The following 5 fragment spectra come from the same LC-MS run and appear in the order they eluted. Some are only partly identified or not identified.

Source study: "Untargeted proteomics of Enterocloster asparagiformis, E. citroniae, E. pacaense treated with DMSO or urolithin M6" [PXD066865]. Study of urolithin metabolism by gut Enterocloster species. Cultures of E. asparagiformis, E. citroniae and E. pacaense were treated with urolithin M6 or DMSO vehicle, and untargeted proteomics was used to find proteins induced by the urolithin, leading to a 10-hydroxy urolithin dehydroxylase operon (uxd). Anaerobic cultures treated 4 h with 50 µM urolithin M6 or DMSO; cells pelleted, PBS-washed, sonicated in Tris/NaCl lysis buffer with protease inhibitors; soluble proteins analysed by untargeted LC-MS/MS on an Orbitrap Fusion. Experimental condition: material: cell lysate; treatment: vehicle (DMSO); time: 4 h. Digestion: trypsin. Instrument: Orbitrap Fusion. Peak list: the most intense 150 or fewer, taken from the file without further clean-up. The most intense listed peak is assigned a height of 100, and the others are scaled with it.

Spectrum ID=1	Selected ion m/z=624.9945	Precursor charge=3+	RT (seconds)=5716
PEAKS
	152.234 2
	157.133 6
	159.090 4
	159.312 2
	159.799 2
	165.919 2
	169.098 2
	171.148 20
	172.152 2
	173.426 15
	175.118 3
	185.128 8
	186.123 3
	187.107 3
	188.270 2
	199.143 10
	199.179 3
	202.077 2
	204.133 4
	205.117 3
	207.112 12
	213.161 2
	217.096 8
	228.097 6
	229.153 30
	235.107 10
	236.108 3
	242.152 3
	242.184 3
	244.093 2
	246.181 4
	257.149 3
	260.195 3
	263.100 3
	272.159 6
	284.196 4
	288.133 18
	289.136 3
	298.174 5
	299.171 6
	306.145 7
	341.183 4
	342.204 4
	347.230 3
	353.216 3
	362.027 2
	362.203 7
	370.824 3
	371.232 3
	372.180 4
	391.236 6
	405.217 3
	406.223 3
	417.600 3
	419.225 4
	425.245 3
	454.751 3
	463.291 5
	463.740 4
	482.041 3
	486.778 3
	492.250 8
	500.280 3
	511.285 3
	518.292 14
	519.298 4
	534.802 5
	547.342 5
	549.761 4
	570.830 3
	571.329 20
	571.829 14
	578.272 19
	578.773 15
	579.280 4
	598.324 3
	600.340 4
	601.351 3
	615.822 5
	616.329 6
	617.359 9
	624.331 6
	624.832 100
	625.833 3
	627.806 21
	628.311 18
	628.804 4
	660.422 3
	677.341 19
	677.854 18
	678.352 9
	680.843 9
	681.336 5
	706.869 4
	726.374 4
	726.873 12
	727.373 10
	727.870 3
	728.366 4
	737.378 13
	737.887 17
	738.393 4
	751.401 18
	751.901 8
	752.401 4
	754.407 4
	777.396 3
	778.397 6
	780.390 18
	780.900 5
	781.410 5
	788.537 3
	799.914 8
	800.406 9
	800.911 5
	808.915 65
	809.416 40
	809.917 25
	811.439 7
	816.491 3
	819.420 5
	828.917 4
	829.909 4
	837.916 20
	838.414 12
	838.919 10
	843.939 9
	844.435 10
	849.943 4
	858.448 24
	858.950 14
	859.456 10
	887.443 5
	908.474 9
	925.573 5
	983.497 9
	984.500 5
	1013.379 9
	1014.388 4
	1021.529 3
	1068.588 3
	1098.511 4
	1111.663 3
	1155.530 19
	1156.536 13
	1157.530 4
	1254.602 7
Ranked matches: not identified

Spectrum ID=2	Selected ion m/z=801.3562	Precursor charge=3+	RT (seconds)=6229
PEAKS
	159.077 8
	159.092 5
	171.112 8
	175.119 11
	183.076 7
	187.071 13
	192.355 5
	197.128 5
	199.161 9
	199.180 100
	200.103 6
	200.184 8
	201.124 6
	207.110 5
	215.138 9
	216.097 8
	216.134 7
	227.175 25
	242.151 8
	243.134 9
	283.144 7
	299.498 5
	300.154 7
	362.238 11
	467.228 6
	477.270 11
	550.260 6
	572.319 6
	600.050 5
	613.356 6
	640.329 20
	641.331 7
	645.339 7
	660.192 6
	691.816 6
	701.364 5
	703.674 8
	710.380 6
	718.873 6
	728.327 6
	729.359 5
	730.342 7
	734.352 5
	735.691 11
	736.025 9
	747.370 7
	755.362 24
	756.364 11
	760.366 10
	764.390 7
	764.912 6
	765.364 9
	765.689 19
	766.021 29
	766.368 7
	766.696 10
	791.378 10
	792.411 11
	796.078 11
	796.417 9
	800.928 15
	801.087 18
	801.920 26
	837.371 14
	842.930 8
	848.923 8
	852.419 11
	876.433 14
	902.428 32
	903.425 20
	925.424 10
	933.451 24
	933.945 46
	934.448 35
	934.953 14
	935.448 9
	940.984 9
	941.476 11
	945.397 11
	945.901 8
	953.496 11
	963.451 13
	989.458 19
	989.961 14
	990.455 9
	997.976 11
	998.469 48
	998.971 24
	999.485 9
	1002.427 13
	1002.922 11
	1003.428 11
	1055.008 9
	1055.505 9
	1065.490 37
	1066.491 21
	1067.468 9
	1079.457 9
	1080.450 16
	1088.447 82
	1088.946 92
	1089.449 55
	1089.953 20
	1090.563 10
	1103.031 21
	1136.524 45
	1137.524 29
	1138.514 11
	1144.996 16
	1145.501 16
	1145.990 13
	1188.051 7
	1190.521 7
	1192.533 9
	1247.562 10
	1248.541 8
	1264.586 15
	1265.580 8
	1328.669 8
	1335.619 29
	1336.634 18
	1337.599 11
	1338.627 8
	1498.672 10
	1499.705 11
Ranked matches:
  IIGDNT[+27.9949]DM[+15.9949]YAQAYFDYDSKK - 85%
Mods: formylation on T6 and oxidation on M8; Bonds covered: 14 of 19
Interpreted peaks: 199.18 (a2), 200.18 (a2 13C), 227.18 (b2), 362.24 (y3), 477.27 (y4), 640.33 (y5), 641.33 (y5 13C), 755.36 (y6), 756.36 (y6 13C), 902.43 (y7), 903.43 (y7 13C), 945.40 (y15^2), 945.90 (y15^2 13C), 1002.43 (y16^2), 1002.92 (y16^2 13C), 1003.43 (y16^2 13C2), 1065.49 (y8), 1066.49 (y8 13C), 1079.46 (y18-H2O^2), 1088.45 (y18^2), 1088.95 (y18^2 13C), 1089.45 (y18^2 13C2), 1089.95 (y18^2 13C3), 1136.52 (y9), 1137.52 (y9 13C), 1145.00 (y19^2), 1145.50 (y19^2 13C), 1247.56 (y10-NH3), 1248.54 (b11-H2O), 1264.59 (y10), 1265.58 (y10 13C), 1335.62 (y11), 1336.63 (y11 13C), 1498.67 (y12)

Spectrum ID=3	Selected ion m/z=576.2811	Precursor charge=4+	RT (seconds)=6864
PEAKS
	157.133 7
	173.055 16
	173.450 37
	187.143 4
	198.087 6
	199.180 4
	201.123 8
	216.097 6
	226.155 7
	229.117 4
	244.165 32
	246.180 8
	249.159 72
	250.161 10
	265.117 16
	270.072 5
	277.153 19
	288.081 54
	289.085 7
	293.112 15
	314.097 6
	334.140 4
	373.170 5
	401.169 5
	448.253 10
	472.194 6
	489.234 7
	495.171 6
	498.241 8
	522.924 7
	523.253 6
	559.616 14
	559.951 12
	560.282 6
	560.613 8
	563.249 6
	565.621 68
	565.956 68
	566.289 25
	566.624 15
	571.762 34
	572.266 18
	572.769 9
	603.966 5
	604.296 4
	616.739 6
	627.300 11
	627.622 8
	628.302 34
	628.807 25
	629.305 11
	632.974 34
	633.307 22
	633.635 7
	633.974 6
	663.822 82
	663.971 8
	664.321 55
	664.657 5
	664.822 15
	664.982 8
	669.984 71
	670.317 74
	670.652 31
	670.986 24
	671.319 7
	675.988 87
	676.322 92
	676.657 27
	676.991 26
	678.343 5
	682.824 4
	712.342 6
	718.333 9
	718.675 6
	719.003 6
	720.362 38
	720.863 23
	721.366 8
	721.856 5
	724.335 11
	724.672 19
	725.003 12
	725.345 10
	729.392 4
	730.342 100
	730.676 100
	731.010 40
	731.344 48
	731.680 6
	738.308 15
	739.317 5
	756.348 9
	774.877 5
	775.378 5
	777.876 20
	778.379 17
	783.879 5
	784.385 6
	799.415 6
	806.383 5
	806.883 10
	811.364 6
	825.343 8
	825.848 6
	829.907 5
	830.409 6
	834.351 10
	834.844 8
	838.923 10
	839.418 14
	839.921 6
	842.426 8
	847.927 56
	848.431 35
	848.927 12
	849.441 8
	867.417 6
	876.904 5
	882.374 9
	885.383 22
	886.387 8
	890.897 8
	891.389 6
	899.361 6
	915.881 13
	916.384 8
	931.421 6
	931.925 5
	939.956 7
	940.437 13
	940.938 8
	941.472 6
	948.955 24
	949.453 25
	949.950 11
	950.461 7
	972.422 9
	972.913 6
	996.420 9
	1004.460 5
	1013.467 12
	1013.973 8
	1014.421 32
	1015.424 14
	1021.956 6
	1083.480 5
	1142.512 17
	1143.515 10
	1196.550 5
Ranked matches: unidentified

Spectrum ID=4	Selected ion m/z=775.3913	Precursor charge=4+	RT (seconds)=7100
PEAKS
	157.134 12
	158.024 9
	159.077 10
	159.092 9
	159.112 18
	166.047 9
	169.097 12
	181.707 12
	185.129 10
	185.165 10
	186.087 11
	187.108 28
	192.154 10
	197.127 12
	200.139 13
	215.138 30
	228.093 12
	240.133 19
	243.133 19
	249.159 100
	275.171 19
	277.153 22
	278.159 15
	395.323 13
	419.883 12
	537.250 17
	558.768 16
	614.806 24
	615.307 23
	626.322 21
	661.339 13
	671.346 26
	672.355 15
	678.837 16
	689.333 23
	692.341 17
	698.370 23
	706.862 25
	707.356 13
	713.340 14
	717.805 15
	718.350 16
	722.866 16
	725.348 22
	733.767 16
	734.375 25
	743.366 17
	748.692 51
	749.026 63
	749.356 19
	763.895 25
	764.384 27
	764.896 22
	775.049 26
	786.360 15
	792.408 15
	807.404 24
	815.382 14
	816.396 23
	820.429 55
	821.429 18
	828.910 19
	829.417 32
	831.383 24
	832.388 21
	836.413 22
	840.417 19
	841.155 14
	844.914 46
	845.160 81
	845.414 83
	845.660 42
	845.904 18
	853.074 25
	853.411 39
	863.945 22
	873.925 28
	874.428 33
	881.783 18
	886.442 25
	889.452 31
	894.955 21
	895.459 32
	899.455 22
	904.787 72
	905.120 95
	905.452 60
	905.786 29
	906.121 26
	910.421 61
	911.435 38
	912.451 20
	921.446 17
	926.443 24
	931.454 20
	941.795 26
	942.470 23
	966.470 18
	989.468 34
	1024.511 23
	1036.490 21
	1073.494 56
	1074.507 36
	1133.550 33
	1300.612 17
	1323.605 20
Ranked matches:
  VSAQPVEQDGRWFLIANLYGQDDYGKK isolated at M+1 - 90%
Mods: none; Bonds covered: 8 of 26; Source protein: Macro domain-containing protein (CLOSTASPAR_03167, C0D1M9)
Interpreted peaks: 159.09 (W immonium), 159.11 (a2), 169.10 (b2-H2O), 187.11 (b2), 240.13 (b3-H2O), 537.25 (y9^2), 725.35 (y6), 807.40 (b14^2), 863.95 (b15^2), 899.46 (b16^2), 904.79 (y23^3), 905.12 (y23^3 13C), 905.45 (y23^3 13C2), 905.79 (y23^3 13C3), 910.42 (y8), 1073.49 (y9), 1074.51 (y9 13C), 1300.61 (y11)

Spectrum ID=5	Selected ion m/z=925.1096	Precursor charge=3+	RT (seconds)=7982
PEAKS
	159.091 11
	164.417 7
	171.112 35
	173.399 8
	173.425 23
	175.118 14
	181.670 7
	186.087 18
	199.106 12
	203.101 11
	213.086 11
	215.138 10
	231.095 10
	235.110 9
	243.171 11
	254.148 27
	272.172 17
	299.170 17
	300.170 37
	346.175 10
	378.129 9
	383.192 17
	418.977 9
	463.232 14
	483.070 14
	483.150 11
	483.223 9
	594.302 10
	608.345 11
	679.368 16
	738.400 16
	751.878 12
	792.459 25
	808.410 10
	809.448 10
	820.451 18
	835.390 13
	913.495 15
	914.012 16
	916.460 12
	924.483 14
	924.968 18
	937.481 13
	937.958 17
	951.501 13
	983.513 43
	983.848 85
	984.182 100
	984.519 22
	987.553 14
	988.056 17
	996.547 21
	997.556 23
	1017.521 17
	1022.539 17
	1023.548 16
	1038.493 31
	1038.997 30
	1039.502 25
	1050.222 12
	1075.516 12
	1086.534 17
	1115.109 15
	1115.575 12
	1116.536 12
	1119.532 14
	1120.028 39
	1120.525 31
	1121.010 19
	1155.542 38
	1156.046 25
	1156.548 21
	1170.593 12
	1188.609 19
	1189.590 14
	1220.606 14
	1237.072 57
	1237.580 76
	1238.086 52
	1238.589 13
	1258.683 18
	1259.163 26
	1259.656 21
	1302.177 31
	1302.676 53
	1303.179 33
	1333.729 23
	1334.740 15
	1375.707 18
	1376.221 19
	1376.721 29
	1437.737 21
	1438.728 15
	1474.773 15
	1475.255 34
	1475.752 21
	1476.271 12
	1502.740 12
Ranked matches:
  IWYAYSDEELNSILTDVGRDGNNK isolated at M+1 - 90%
Mods: none; Bonds covered: 9 of 23; Source protein: DNA gyrase subunit B (gyrB, C0CSZ8)
Interpreted peaks: 159.09 (W immonium), 272.17 (a2), 300.17 (b2), 463.23 (b3), 751.88 (y14^2), 808.41 (y15^2), 937.48 (y17^2), 1038.49 (y19^2), 1039.00 (y19^2 13C), 1039.50 (y19^2 13C2), 1075.52 (y10), 1120.03 (y20^2), 1120.53 (y20^2 13C), 1155.54 (y21^2), 1156.05 (y21^2 13C), 1156.55 (y21^2 13C2), 1170.59 (y11-H2O), 1188.61 (y11), 1237.07 (y22^2), 1237.58 (y22^2 13C), 1238.09 (y22^2 13C2), 1238.59 (y22^2 13C3), 1502.74 (y14)